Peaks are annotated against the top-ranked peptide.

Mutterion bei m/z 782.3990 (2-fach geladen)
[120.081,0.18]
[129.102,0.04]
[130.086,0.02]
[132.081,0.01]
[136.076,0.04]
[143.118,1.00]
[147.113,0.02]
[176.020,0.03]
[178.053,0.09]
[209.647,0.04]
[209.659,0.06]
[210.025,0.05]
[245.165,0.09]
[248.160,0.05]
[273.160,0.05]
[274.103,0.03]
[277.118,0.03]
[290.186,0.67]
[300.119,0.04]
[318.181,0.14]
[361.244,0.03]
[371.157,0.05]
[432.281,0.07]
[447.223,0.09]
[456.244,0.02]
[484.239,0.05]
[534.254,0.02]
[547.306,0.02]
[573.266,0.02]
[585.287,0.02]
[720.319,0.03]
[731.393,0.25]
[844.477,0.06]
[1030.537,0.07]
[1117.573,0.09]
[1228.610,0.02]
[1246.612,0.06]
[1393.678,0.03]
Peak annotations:
ion	m/z
y1 +K	147.113
y2 +T	248.160
y3 +L	361.244
y4 +A	432.281
y5 +D	547.306
y7 +PS	731.393
y8 +L	844.477
y10 +GE	1030.537
y11 +S	1117.573
y12 +E	1246.612
y13 +F	1393.678
b2 +[Carbamidomethyl]-LF	318.181
b3 +E	447.223
b4 +S	534.254
b6 +GE	720.319
y1-H2O	129.102
y1-NH3	130.086
y12-H2O	1228.610
b5-H2O	573.266
a1	143.118
a2	290.186
internal ESG	274.103
internal FE	277.118
internal PSD	300.119
internal PSDA	371.157
internal PSDAL	484.239
internal PSDALT	585.287
immonium F	120.081
Peptide call: [Carbamidomethyl]-LFESGELPSDALTK (confidence 0.85)
Modified residues: carbamidomethylation on the N-terminus
Molecular formula: C69H110N16O25
Monoisotopic mass: 1562.7828 Da
Share of listed intensity explained: 87%

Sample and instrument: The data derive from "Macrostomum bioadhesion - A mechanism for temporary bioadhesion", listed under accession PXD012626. The sample comes from Macrostomum lignano. Sample details: strain: DV1; material: adhesive footprints. The protease here was trypsin. Instrument: Q Exactive, HCD.